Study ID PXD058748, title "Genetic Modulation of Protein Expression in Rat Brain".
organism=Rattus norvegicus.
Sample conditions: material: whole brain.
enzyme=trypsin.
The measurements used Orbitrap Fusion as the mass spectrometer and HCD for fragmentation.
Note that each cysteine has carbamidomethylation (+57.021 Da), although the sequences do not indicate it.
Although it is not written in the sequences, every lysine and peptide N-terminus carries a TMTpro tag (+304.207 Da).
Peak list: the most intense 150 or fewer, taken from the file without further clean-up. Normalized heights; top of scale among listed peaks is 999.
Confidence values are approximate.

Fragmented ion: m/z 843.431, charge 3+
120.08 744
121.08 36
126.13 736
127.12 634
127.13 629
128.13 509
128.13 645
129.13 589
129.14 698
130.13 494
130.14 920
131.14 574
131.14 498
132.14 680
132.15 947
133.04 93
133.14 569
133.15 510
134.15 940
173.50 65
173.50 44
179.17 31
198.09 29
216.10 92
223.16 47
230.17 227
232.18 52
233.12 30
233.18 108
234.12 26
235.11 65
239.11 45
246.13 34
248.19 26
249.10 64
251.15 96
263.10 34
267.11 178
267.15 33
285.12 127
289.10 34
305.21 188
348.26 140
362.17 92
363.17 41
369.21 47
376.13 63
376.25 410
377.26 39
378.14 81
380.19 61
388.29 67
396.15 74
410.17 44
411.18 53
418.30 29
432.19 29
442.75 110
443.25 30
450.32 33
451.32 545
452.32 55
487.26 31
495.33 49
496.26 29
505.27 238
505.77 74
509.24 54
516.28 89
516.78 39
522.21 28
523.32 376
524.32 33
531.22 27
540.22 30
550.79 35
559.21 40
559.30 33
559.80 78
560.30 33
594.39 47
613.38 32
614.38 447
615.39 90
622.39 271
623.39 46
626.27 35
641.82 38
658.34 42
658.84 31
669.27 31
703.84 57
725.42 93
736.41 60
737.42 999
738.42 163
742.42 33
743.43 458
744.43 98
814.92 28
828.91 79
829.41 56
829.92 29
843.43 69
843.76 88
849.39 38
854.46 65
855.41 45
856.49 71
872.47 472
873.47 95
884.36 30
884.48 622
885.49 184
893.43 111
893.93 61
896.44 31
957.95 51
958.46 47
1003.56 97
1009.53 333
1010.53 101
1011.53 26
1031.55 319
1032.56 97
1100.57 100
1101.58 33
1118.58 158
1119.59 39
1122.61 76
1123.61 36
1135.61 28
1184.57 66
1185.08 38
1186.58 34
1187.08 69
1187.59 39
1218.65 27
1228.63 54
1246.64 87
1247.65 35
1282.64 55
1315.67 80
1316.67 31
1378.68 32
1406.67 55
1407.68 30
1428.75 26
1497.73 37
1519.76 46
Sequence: AFVDFFSQCLHEEYK (0.99)
Elemental formula: C105[13C]14H172N22[15N]4O32S
Bond coverage: 14 of 14
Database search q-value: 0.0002
Organism: Rattus norvegicus
Order not shown by the fragments: none
Explained peaks:
- Imm-F, 120.08
- Imm-F iso1, 121.08
- tag reporter, 126.13
- tag reporter, 127.12
- tag reporter, 127.13
- tag reporter, 128.13
- tag reporter, 128.13
- tag reporter, 129.13
- tag reporter, 129.14
- tag reporter, 130.13
- tag reporter, 130.14
- tag reporter, 131.14
- tag reporter, 131.14
- tag reporter, 132.14
- tag reporter, 132.15
- Imm-C(cam), 133.04
- tag reporter, 133.14
- tag reporter, 133.15
- tag reporter, 134.15
- internal SQ-H2O, 198.09
- internal SQ, 216.10
- internal LH-CO, 223.16
- internal FS, 235.11
- internal HE-CO, 239.11
- internal HE-H2O, 249.10
- internal LH, 251.15
- internal DF, 263.10
- internal HE, 267.11
- internal QC, 289.10
- whole tag, 305.21
- a1, 348.26
- internal FVD, 362.17
- internal FSQ, 363.17
- internal SQC, 376.13
- b1, 376.25
- b1 iso1, 377.26
- internal HEE-H2O, 378.14
- internal LHE, 380.19
- internal HEE, 396.15
- internal DFF, 410.17
- internal CLH, 411.18
- y1, 451.32
- y1 iso1, 452.32
- a2, 495.33
- y5-H2O(2+), 496.26
- y5(2+), 505.27
- y5(2+) iso1, 505.77
- internal FVDF, 509.24
- b2, 523.32
- b2 iso1, 524.32
- internal CLHE, 540.22
- internal HEEY, 559.21
- a3, 594.39
- y2, 614.38
- y2 iso1, 615.39
- b3, 622.39
- b3 iso1, 623.39
- y7(2+), 641.82
- y3-H2O, 725.42
- b4, 737.42
- b4 iso1, 738.42
- y3, 743.43
- y3 iso1, 744.43
- b11(2+), 828.91
- b11(2+) iso1, 829.41
- b11(2+) iso2, 829.92
- prec(3+), 843.43
- prec(3+) iso1, 843.76
- y4-H2O, 854.46
- a5, 856.49
- y4, 872.47
- y4 iso1, 873.47
- b5, 884.48
- b5 iso1, 885.49
- b12(2+), 893.43
- b12(2+) iso1, 893.93
- y11(2+), 896.44
- b13(2+), 957.95
- b13(2+) iso1, 958.46
- a6, 1003.56
- y5, 1009.53
- y5 iso1, 1010.53
- y5 iso2, 1011.53
- b6, 1031.55
- b6 iso1, 1032.56
- b7-H2O, 1100.57
- b7-H2O iso1, 1101.58
- b7, 1118.58
- b7 iso1, 1119.59
- y6, 1122.61
- y6 iso1, 1123.61
- a8, 1218.65
- b8-H2O, 1228.63
- b8, 1246.64
- b8 iso1, 1247.65
- y7, 1282.64
- a9, 1378.68
- b9, 1406.67
- b9 iso1, 1407.68
- y9, 1497.73
- b10, 1519.76